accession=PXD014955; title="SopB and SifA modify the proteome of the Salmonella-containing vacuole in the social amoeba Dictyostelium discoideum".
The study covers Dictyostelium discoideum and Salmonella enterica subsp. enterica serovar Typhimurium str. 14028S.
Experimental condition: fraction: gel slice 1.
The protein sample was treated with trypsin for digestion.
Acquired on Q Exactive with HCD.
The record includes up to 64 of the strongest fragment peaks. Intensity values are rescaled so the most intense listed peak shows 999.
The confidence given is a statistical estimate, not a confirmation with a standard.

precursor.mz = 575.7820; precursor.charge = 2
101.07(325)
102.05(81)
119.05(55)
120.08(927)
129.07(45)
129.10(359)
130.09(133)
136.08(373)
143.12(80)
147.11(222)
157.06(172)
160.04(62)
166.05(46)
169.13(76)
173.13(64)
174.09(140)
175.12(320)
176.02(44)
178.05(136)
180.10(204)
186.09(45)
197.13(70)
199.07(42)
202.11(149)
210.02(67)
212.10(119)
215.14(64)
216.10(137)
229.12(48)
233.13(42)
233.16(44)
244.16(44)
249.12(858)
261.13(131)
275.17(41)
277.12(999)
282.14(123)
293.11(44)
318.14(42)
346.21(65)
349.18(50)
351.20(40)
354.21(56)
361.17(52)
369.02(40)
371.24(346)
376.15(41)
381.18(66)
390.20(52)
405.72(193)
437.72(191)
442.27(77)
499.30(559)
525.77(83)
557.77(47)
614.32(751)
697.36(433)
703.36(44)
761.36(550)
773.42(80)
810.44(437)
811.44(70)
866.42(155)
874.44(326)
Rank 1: FEIM(ox)DGAPVR - 99%
Mods: oxidation on M4
Monoisotopic mass: 1149.5488 Da
Share of listed intensity explained: 68%
Protein match: Vacuolar protein sorting-associated protein 26 (vps26, Q55CA0)
Residues: 234-243
Protein's organism: Dictyostelium discoideum
Observed mass: 1149.549 Da
Order not shown by the fragments: F1-E2, P8-V9
Assigned peaks: 277.12 b2+, 120.08 imm F, 249.12 a2+, 614.32 y6+, 499.30 y5+, 761.36 y7+, 810.44 y8-CH4SO+, 697.36 y7-CH4SO+, 371.24 y3+, 874.44 y8+, 101.07 int. GA-CO, 175.12 y1+, 405.72 y8-CH4SO++, 437.72 y8++, 261.13 int. IM(ox), 102.05 imm E, 442.27 y4+, 169.13 int. PV-CO, 197.13 int. PV, 381.18 y7++, 354.21 y3-NH3+, 390.20 b3+, 349.18 y7-CH4SO++, 129.07 int. GA, 233.13 int. IM(ox)-CO, 376.15 int. IM(ox)D